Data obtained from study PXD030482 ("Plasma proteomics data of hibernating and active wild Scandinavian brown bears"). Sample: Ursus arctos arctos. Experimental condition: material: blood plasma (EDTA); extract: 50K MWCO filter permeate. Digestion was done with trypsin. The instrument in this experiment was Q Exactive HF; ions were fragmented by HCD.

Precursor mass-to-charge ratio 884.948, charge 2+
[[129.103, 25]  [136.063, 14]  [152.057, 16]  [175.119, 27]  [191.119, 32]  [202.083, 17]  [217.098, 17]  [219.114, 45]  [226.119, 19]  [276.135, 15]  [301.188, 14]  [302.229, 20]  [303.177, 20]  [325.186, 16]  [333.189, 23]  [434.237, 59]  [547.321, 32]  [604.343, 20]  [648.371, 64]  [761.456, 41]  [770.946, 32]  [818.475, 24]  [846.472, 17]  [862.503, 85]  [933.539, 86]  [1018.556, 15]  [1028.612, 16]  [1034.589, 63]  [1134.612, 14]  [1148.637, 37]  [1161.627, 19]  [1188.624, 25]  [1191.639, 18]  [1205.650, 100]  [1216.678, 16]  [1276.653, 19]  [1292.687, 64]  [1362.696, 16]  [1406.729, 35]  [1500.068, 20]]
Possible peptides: no reliable match